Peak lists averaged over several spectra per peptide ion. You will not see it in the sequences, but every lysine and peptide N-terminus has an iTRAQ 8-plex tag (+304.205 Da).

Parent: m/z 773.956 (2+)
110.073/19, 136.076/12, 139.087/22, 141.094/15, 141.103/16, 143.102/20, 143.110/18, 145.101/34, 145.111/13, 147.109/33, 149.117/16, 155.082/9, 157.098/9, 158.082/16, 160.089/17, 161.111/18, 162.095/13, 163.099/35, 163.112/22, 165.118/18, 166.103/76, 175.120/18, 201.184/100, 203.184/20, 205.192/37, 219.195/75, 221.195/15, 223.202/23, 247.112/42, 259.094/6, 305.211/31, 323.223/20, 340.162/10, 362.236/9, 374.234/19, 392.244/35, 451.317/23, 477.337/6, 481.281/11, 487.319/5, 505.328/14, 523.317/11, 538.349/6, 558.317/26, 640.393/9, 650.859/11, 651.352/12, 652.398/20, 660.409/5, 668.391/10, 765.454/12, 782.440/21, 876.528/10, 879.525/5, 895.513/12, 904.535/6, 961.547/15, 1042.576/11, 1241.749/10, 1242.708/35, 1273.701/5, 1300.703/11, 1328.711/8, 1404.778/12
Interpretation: SLYNLGGSK (firm, 99%)
Modified residues: only the fixed ones; Elemental formula: C55[13C]14H115N17[15N]2O20; Share of listed intensity explained: 20%; Backbone bonds with an ion: 7 of 8
Annotated peaks: immonium Y (136.076), cleaved tag (305.211), y5-18^2+ (374.234), b1 (392.244), y1 (451.317), a2 (477.337), b2-18 (487.319), b2 (505.328), y2 (538.349), a3 (640.393), y4 (652.398), b3 (668.391), y5 (765.454), b4 (782.440), y6 (879.525), b5 (895.513), y7 (1042.576)

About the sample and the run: The sample originates from Escherichia coli. Fragmentation technique: HCD.